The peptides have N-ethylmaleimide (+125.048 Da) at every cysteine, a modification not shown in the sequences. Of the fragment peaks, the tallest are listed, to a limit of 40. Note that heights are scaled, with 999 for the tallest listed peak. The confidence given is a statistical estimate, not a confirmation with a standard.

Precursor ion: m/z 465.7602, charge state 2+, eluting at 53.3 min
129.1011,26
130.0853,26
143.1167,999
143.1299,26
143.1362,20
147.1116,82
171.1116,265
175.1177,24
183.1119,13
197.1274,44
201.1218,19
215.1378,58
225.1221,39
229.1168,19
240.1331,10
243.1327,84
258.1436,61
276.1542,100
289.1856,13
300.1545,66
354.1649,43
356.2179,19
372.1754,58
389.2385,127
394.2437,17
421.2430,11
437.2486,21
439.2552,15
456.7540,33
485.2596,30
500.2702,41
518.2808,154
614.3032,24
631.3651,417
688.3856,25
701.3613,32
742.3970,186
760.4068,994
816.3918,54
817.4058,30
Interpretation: GLELELEK
Confidence: very high, 99%
Formula: C41H71N9O15 | Precursor error: -1.2 ppm | Matched intensity: 91% | Protein: Acyl-CoA N-acyltransferase (FGENESH: predicted gene_3.32, A0A0K3CAZ7) | Species: Rhodotorula toruloides | Peptide ends: one end was not made by the enzyme
Fragment assignments: 143.1167 a2, 760.4068 y6, 631.3651 y5, 171.1116 b2, 742.3970 y6-H2O, 518.2808 y4, 389.2385 y3, 276.1542 y2, 243.1327 internal LE, 147.1116 y1, 300.1545 b3, 258.1436 y2-H2O, 215.1378 internal LE-CO, 372.1754 internal ELE, 354.1649 internal ELE-H2O, 500.2702 y4-H2O, 225.1221 internal LE-H2O, 456.7540 precursor-H2O²⁺, 485.2596 internal LELE, 130.0853 y1-NH3, 129.1011 y1-H2O, 437.2486 y7²⁺, 356.2179 internal LEL

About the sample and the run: The study's record names Yarrowia lipolytica and Rhodotorula toruloides. Experimental condition: strain: IFO0880; material: cells; method: label-free data-dependent acquisition, Orbitrap Fusion Lumos. Protein cleavage by trypsin. Dissociation method: HCD.